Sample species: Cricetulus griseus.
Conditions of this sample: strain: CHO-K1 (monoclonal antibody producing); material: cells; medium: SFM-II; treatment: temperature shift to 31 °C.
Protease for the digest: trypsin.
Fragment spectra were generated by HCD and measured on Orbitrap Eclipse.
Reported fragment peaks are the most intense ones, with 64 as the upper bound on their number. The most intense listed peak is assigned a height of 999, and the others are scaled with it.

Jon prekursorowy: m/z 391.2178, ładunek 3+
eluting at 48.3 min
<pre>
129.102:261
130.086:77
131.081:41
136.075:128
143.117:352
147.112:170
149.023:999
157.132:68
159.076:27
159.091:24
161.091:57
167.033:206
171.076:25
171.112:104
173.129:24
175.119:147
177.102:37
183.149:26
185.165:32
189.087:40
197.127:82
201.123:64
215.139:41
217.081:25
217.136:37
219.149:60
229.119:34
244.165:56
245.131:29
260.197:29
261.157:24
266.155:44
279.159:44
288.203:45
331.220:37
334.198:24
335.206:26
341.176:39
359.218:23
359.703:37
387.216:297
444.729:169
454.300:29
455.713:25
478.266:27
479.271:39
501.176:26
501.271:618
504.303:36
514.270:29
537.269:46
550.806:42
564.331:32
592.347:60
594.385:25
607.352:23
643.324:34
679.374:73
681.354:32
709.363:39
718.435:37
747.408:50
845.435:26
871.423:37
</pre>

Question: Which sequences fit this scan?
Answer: AVLDLEAERR
Certainty: secure, 99%
Competing matches: -

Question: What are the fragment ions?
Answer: 143.117 [a2] | 171.112 [b2] | 175.119 [y1] | 266.155 [y4 2+] | 331.220 [y2] | 387.216 [y6 2+] | 444.729 [y7 2+] | 501.271 [y8 2+] | 514.270 [y4-NH3] | 550.806 [y9 2+] | 871.423 [y7-NH3]

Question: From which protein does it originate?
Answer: Ceruloplasmin (I79_016988, G3I0U6), residues 1123 to 1132 (not unique: other genes encoding it, 1).

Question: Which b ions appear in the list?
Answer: b2.

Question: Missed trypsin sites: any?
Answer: Missed cleavage count: 1; located after R9.